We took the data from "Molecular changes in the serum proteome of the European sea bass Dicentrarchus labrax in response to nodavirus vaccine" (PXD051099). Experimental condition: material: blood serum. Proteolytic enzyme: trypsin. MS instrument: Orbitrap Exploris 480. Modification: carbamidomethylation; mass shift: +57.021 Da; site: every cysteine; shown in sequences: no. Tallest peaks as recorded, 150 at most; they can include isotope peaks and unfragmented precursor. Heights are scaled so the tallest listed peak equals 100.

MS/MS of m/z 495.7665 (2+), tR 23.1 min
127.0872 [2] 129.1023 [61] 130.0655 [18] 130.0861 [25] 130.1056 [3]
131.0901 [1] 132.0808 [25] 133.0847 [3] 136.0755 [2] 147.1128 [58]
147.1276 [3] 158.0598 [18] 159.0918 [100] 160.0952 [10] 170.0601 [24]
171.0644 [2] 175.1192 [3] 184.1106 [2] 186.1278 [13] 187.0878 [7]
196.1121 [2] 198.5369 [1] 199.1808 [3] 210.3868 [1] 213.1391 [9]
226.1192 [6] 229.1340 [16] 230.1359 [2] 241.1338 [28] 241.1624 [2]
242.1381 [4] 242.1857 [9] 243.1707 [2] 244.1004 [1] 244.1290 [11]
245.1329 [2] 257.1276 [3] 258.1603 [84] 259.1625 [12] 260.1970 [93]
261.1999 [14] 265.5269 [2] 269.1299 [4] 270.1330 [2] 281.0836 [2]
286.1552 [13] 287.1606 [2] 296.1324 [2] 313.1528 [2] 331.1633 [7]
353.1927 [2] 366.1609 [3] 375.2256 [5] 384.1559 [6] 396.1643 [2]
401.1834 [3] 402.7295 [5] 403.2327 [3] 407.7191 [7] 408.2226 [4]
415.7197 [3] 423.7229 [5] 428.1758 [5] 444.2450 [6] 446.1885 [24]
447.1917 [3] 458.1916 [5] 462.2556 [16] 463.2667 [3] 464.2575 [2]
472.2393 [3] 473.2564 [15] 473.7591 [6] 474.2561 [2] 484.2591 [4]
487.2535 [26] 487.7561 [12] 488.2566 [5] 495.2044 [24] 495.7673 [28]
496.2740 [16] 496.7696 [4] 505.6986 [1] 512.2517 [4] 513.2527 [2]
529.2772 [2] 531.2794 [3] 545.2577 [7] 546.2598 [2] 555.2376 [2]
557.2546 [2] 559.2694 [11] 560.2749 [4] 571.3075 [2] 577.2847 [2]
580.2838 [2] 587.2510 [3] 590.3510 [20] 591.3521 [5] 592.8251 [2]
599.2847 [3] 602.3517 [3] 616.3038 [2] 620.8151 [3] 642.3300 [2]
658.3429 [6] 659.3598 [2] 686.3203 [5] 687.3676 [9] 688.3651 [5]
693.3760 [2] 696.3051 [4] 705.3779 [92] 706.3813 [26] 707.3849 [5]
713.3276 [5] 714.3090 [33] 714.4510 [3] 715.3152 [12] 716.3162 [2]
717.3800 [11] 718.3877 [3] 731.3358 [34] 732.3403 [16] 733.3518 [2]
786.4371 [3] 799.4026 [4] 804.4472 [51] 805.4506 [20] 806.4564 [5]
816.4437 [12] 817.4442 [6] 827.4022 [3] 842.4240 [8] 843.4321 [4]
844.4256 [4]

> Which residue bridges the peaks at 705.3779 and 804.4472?
For a gap of 99.0693, the match is valine (V), with residue mass 99.0684.

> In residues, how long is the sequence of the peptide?
Its length is 8 residues.

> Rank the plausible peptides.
{"WVDKSDLK": "99%"}

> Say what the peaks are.
147.11  y1
260.20  y2
375.23  y3
462.26  y4
590.35  y5
705.38  y6
353.19  y6++
804.45  y7
402.73  y7++
286.16  b2
401.18  b3
529.28  b4
616.30  b5
731.34  b6
844.43  b7
129.10  y1-H2O
130.09  y1-NH3
242.19  y2-H2O
243.17  y2-NH3
444.25  y4-H2O
687.37  y6-H2O
786.44  y7-H2O
512.25  b4-NH3
599.28  b5-NH3
713.33  b6-H2O
714.31  b6-NH3
258.16  a2
487.25  prec-NH3++
495.77  prec++
244.13  internal DK
313.15  internal DKS-H2O
331.16  internal DKS
446.19  internal DKSD
159.09  immonium W
130.11  y1-H2O isotope
131.09  y1-NH3 isotope
160.10  immonium W isotope
245.13  internal DK isotope
259.16  a2 isotope
261.20  y2 isotope
287.16  b2 isotope
403.23  y7++ isotope
447.19  internal DKSD isotope
487.76  prec-NH3++ isotope
488.26  prec-NH3++ 2nd isotope
513.25  b4-NH3 isotope
591.35  y5 isotope
688.37  y6-H2O isotope
706.38  y6 isotope
707.38  y6 2nd isotope
715.32  b6-NH3 isotope
716.32  b6-NH3 2nd isotope
732.34  b6 isotope
805.45  y7 isotope
806.46  y7 2nd isotope